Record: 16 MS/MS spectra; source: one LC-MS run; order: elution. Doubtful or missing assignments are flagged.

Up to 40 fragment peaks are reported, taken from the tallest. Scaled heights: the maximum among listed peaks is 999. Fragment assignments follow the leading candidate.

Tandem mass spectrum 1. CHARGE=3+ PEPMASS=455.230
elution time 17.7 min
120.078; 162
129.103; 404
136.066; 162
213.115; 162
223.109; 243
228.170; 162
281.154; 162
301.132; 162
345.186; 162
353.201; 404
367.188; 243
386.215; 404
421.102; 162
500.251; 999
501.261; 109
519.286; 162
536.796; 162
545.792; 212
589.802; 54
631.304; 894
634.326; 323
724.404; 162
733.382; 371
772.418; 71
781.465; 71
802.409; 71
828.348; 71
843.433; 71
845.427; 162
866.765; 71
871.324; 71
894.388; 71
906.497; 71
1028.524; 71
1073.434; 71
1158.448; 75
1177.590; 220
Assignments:
y4 500.251
y5 631.304
b2++ 129.103
y3 386.215
b6 733.382
b5 634.326
imm F 120.078
b4 519.286
Best hit: KKFDDVMNNPR - 99%
Molecular formula: C58H94N18O18S

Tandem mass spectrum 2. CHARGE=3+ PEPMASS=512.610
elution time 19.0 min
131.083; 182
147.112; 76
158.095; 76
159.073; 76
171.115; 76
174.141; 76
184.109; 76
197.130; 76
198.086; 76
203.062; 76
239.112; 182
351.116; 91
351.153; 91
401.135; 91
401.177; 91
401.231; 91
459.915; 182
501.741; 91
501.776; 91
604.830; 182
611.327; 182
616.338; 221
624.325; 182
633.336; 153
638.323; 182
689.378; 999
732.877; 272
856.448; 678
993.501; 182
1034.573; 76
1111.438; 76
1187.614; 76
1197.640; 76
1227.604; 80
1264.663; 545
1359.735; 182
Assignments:
y13++ 689.378
y8 856.448
y12 1264.663
a2 131.083
internal-TH 239.112
y13+++ 459.915
y12-NH3++ 624.325
b13-NH3++ 638.323
y9 993.501
y13-H2O 1359.735
y1 147.112
Best hit: ASLGLTHPANTQTPK - 90%
Molecular formula: C66H110N20O22

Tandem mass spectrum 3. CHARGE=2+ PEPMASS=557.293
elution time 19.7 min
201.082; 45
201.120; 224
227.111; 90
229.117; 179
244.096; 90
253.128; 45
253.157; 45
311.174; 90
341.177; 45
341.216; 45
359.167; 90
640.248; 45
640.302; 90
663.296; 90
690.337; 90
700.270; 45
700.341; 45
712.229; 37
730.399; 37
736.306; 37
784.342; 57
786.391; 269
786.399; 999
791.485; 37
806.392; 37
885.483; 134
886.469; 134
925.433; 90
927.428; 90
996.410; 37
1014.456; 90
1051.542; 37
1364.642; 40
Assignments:
y7 786.399
a2 201.120
b2 229.117
y8 885.483
Best hit: EVVPEAENVK - 60%; alternatively other - 40%

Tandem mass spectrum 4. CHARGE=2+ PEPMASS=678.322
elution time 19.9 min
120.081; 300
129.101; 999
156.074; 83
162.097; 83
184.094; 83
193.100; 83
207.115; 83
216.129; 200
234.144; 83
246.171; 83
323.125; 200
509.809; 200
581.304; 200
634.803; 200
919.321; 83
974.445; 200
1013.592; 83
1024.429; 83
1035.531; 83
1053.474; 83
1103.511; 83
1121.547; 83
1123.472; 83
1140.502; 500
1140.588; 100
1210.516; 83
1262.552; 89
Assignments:
y1-H2O 129.101
y10 1140.502
imm F 120.081
y11++ 634.803
y2 234.144
y9 1053.474
y10-NH3 1123.472
Best hit: SKSDLDEAEFSK - 90%
Molecular formula: C57H90N14O24

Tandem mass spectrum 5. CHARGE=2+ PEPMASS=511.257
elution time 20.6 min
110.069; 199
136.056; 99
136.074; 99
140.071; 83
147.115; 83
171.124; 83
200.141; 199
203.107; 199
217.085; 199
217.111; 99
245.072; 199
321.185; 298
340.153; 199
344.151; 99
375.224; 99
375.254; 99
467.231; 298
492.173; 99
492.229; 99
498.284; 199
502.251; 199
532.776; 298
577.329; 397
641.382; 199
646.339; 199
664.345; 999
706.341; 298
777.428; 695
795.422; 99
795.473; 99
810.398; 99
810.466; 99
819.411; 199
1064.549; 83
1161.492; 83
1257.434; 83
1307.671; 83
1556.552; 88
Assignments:
y6 664.345
y7 777.428
y5 577.329
a2 217.085
b2 245.072
b3-H2O 340.153
precursor-H2O++ 502.251
y6-H2O 646.339
y3 375.224
y1 147.115
Best hit: EDISTTDLK - 95%
Molecular formula: C42H72N10O19

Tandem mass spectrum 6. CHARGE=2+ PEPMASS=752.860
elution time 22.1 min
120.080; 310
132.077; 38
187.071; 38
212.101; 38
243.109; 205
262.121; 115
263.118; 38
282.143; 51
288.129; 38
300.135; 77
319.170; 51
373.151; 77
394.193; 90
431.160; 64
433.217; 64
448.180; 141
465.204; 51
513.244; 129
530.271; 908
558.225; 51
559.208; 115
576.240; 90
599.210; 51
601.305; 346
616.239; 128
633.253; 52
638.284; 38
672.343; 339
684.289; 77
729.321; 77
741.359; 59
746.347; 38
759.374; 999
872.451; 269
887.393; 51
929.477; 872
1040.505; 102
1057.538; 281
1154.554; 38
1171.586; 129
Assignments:
y8 759.374
y5 530.271
y10 929.477
y6 601.305
y7 672.343
imm F 120.080
y11 1057.538
y9 872.451
internal-NQ 243.109
b4 448.180
y5-NH3 513.244
y12 1171.586
b6-NH3 616.239
internal-FN 262.121
b5-NH3 559.208
y11-NH3 1040.505
b5 576.240
b7-NH3 729.321
b4-NH3 431.160
y4 433.217
y8-H2O 741.359
b6 633.253
y3 319.170
b5-H2O 558.225
b9-NH3 887.393
y12-NH3 1154.554
b7 746.347
b2 187.071
internal-PN 212.101
Best hit: ADFNQGLSAAPNSGR - 99%
Molecular formula: C62H97N21O23

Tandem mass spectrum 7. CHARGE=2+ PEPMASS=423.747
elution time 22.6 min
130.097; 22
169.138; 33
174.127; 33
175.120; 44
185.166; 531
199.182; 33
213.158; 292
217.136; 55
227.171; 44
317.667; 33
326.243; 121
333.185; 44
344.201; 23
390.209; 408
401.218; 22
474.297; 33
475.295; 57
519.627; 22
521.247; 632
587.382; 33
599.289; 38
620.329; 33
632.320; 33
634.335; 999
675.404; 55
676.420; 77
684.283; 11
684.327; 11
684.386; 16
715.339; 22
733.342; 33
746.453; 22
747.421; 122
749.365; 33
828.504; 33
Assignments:
y6 634.335
y5 521.247
a2 185.166
y4 390.209
b2 213.158
y7 747.421
b3 326.243
y1 175.120
y3 333.185
y6++ 317.667
Best hit: VLIMGGTR - 99%
Molecular formula: C36H67N11O10S

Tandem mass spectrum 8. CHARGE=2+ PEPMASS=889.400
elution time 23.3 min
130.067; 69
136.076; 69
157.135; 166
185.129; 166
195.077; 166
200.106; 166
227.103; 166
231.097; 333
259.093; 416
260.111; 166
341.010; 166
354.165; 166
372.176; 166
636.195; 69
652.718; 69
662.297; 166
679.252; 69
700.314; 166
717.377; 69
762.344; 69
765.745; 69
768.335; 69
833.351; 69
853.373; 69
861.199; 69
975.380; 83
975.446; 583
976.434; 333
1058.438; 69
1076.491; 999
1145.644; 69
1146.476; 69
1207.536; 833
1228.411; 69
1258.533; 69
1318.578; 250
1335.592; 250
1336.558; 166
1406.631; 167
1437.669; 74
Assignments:
y9 1076.491
y10 1207.536
y8 975.446
b2 259.093
a2 231.097
y11-NH3 1318.578
y11 1335.592
y12 1406.631
internal-LA-CO 157.135
internal-LA 185.129
internal-AQ 200.106
internal-PE 227.103
b3-H2O 354.165
b3 372.176
Best hit: EELAQMTSPEQETER - 99%
Molecular formula: C71H116N20O31S

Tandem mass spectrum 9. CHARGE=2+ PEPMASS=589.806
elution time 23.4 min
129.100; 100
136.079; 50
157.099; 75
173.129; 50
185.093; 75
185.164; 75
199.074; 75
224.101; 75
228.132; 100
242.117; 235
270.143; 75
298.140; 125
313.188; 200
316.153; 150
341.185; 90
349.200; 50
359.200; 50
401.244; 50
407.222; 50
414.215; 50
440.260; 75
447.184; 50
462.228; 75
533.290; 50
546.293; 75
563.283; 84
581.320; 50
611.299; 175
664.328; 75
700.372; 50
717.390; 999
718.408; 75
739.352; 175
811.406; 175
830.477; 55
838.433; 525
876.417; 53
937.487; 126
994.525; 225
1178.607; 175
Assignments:
y7 838.433
b3 242.117
y9 994.525
a4 313.188
y5 611.299
y6 739.352
precursor 1178.607
y8 937.487
b4 341.185
a2 157.099
b2 185.093
b3-H2O 224.101
y10++ 546.293
Best hit: SPGVVQFDTTK - 99%
Molecular formula: C52H83N13O18

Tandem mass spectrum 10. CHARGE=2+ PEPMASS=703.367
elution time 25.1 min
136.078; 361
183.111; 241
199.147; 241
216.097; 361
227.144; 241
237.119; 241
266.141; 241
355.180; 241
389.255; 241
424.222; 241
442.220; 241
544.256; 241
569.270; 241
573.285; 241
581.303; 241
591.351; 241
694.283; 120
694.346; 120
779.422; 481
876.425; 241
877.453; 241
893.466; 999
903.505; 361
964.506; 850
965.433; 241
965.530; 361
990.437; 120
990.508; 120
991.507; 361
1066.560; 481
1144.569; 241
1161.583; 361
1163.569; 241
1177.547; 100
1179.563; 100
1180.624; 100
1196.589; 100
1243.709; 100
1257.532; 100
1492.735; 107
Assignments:
y8 893.466
y9 964.506
y7 779.422
y11-H2O 1161.583
a2 199.147
y3 389.255
b4-H2O 424.222
y11-H2O++ 581.303
y5 591.351
y8-NH3 876.425
Best hit: [Acetyl]-ALNTANSTTTTLR - 90%
Molecular formula: C57H100N18O23

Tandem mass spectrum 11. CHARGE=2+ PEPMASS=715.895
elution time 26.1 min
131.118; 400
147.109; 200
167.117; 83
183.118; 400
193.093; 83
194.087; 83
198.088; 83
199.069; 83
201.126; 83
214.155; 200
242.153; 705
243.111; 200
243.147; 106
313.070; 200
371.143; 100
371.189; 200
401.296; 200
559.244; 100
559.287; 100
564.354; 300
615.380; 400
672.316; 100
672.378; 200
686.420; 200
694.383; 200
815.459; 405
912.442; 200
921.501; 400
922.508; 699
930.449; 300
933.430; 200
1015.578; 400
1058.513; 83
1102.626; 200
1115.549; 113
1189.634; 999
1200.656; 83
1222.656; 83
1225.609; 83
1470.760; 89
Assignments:
y11 1189.634
b2 242.153
y7 815.459
y5 615.380
y9 1015.578
b9 930.449
a2 214.155
internal-NQ 243.111
y6 686.420
b9-H2O 912.442
y10 1102.626
b10 1058.513
Best hit: LQSSLSEANQIIK - 99%
Molecular formula: C61H107N17O22

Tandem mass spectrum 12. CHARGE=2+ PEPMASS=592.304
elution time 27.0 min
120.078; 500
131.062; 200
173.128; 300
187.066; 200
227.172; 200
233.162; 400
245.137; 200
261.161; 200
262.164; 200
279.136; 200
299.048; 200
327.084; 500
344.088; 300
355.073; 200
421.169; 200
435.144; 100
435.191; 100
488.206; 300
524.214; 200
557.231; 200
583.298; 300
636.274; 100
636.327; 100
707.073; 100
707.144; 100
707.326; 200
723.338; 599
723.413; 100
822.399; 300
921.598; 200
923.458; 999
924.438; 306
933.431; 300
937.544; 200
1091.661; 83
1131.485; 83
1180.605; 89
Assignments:
y9 923.458
y7 723.338
a2 233.162
precursor-H2O++ 583.298
y8 822.399
b2 261.161
Best hit: LFTVSTMDAAK - 90%
Molecular formula: C52H86N12O17S

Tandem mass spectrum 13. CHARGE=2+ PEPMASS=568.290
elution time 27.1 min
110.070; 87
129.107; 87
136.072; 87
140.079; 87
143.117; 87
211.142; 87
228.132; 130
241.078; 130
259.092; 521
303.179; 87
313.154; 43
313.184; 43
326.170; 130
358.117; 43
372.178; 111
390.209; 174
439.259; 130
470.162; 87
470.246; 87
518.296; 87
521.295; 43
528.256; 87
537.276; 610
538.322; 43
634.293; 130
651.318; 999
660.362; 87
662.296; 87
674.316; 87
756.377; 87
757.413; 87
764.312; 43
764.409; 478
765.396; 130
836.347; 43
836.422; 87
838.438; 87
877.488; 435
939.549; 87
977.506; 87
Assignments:
y5 651.318
y4 537.276
b2 259.092
y6 764.409
y7 877.488
y3 390.209
internal-LN 228.132
b2-H2O 241.078
y5-NH3 634.293
b3 372.178
y2 303.179
Best hit: EEILNFSQR - 99%
Molecular formula: C49H78N14O17

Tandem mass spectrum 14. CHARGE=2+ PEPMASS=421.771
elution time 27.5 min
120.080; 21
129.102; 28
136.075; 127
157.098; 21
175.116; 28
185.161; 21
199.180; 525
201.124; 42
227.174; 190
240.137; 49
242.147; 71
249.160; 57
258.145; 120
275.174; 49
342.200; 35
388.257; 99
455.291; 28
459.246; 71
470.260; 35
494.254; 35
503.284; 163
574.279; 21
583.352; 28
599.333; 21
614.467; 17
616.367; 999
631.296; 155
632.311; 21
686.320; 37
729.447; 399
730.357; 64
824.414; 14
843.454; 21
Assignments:
y5 616.367
a2 199.180
y6 729.447
b2 227.174
y4 503.284
y2-NH3 258.145
y3 388.257
y2 275.174
internal-LDIQ 470.260
y1-H2O 129.102
b4 455.291
y5-NH3 599.333
Best hit: LLLDIQK - 98%
Molecular formula: C39H71N9O11

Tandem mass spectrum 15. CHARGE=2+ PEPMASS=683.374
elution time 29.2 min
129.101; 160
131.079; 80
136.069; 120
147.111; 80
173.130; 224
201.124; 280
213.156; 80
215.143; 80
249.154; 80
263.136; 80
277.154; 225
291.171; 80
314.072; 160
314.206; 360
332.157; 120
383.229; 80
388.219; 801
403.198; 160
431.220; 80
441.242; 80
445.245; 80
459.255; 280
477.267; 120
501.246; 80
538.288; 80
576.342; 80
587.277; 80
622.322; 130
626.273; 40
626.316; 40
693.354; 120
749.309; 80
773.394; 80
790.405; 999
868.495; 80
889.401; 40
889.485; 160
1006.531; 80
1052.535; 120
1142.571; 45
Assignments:
y8 790.405
y4 388.219
b3 314.206
b2 201.124
y5 459.255
internal-LY 277.154
a2 173.130
y1-H2O 129.101
internal-PAYA 403.198
y9 889.485
y6 622.322
b4 477.267
y7 693.354
y10 1052.535
y1 147.111
internal-YV 263.136
y3 291.171
y5-H2O 441.242
y9++ 445.245
b5 576.342
y8-NH3 773.394
Best hit: SILYVPAYAPSGK - 99%
Molecular formula: C65H100N14O18

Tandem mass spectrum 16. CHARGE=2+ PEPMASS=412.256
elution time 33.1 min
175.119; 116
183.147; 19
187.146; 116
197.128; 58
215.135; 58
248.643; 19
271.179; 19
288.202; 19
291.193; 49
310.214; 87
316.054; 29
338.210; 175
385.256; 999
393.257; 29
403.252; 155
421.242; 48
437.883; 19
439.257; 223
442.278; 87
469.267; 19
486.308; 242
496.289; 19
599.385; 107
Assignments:
y3 385.256
y4 486.308
b4 439.257
b3 338.210
precursor-H2O++ 403.252
y1 175.119
y5 599.385
a3 310.214
a2 197.128
y5-H2O++ 291.193
b4-H2O 421.242
y2-NH3 271.179
y2 288.202
Best hit: [Gln->pyro-Glu]-QLLTPLR - 99%
Molecular formula: C38H66N10O10

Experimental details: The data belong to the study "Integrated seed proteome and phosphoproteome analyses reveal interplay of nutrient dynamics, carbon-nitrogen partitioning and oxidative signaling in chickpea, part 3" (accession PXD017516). Species of origin: Cicer arietinum. Phosphoproteome study of chickpea seeds across three sequential developmental phases (nutrient synthesis, accumulation and utilization), spanning the photoheterotrophic developing seed to mature and germinating seeds. TiO2-enriched phosphopeptides from each phase were analysed in triplicate. Proteins were digested with trypsin. The mass spectrometer was TripleTOF 6600.